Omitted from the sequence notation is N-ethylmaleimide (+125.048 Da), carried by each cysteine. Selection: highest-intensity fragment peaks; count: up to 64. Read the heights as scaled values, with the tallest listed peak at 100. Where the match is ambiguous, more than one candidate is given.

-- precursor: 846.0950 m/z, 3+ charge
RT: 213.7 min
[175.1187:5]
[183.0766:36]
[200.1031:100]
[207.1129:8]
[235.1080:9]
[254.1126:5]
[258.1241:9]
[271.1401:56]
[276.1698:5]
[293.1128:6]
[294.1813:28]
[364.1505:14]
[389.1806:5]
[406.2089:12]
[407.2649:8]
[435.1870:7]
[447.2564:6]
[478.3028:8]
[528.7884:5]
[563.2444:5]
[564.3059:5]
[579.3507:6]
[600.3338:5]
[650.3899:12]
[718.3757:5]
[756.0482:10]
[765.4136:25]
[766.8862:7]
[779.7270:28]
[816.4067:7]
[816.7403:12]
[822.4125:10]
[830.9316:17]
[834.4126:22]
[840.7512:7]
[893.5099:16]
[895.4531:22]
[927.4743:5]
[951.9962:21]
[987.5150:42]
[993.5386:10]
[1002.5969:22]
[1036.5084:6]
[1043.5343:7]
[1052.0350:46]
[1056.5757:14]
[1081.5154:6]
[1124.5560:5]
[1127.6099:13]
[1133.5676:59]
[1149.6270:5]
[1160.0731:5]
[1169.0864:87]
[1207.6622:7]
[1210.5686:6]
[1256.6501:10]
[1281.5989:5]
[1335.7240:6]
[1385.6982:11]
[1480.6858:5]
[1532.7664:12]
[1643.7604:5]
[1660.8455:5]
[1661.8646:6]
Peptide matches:
  AQAYEALEKFEEAYKDATALFK: 99%
Theoretical neutral mass: 2535.2533 Da
Bond coverage: 19 of 21
Source protein: SD10334p (unc-45, Q960B1)
Residues: 91-112
Species: Drosophila melanogaster
Measured neutral mass: 2535.263 Da
Order not fixed by the main ion series: A1-Q2, F21-K22
Peak assignments: 200.10: b2; 1169.09: y20++; 1133.57: y19++; 271.14: b3; 1052.04: y18++; 987.52: y17++; 183.08: b2-NH3; 779.73: y20+++; 294.18: y2; 765.41: y7; 895.45: y15++; 952.00: y16++; 830.93: y14++; 893.51: y8; 1056.58: y9; 364.15: internal AYE; 1127.61: y10; 1532.77: y13; 650.39: y6; 1385.70: y12; 822.41: y14-NH3++; 756.05: y19+++; 1256.65: y11; 235.11: internal AY; 207.11: internal AY-CO; 407.26: y3; 478.30: y4; 435.19: internal AYEA; 766.89: y13++; 293.11: internal YE; 579.35: y5; 447.26: y8++; 564.31: y10++; 276.17: y2-H2O; 1124.56: y19-H2O++; 563.24: b5; 254.11: b3-NH3; 1480.69: b13; 1160.07: y20-H2O++; 1660.85: y14; 528.79: y9++; 1643.76: b14

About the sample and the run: organism=Drosophila melanogaster. Sample conditions: strain: S2R+; material: cells; genotype: control knockdown (lacZ dsRNA). Peptides were generated by digestion with trypsin. Which instrument and fragmentation? Q Exactive Plus and HCD.